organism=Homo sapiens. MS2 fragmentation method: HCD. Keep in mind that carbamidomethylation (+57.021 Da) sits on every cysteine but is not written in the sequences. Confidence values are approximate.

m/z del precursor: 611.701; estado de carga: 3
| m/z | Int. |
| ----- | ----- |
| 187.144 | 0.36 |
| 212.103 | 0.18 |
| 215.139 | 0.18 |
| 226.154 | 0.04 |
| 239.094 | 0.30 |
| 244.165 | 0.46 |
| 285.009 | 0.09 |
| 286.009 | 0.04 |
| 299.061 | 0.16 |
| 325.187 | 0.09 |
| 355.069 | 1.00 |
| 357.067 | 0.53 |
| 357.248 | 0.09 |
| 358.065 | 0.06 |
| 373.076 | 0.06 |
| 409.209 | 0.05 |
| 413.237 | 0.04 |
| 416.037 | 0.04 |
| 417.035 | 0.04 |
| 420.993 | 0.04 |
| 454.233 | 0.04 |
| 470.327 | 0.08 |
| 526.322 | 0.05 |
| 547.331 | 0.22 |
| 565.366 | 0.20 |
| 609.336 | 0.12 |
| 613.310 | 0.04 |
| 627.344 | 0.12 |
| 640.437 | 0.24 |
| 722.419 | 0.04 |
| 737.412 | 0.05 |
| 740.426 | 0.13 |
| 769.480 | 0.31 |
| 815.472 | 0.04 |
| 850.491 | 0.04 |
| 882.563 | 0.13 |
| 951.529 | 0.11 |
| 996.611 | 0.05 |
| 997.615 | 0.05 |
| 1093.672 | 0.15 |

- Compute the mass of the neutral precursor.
  In daltons, 1832.081, from (m/z − 1.00728) × 3.

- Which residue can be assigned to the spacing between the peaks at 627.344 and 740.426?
  The match is leucine or isoleucine (L/I): gap 113.082, residue mass 113.084.

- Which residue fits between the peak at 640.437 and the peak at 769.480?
  That is a gap of 129.043, so it matches glutamine (Q) with deamidation (residue mass 129.043).

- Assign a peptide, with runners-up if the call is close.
  1. TIAQGGVLPNIQ[+0.9840]AVLLPK [99%]

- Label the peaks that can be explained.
  244.165 -> y2 +PK, 357.248 -> y3 +L, 470.327 -> y4 +L, 640.437 -> y6 +AV, 769.480 -> y7 +Q[+0.9840], 882.563 -> y8 +I, 996.611 -> y9 +N, 1093.672 -> y10 +P, 547.331 -> y10^2+, 215.139 -> b2 +TI, 627.344 -> b7, 740.426 -> b8 +L, 951.529 -> b10 +PN, 226.154 -> y2-18, 454.233 -> b5-17, 609.336 -> b7-18, 722.419 -> b8-18, 187.144 -> a2, 212.103 -> int(PN), 325.187 -> int(LPN), 413.237 -> int(IQ[+0.9840]AV), 997.615 -> y9 isotope

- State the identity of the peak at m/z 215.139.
  mz=215.139; ion=b2; description=the first 2 residues (TI), charge 1+

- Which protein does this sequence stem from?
  Histone H2A type 1-A (H2AC1, Q96QV6), residues 102 to 119 (other genes whose proteins hold it: 12).

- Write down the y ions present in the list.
  y2, y3, y4, y6, y7, y8, y9 and y10.

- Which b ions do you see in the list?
  b2, b7, b8 and b10.